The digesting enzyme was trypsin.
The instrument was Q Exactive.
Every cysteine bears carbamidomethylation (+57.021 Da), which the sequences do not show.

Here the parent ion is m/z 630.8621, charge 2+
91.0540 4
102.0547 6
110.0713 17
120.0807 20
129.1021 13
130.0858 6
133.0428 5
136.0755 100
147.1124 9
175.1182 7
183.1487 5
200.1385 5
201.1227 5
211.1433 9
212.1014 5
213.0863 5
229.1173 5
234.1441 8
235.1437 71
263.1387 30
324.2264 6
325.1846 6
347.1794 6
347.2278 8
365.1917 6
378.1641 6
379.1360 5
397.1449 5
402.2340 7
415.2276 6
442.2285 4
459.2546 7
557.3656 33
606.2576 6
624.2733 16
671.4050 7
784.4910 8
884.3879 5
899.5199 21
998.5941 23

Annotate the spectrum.
129.1021 = y1-H2O, 130.0858 = y1-NH3, 136.0755 = Imm-Y, 147.1124 = y1, 183.1487 = int. PL-CO, 201.1227 = int. LS, 211.1433 = int. PL, 212.1014 = int. NP, 229.1173 = int. DL, 234.1441 = y2, 235.1437 = a2, 263.1387 = b2, 324.2264 = int. PLL, 325.1846 = int. LNP, 347.2278 = y3, 378.1641 = int. YVD, 442.2285 = int. VDLN, 557.3656 = y5, 671.4050 = y6, 784.4910 = y7, 899.5199 = y8, 998.5941 = y9

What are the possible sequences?
VYVDLNPLLSK
Posterior probability: 0.99
Not ruled out: n/a

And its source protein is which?
C2 domain-containing protein 5 (MEDL_38146, A0A8S3T101), residues 82 to 92.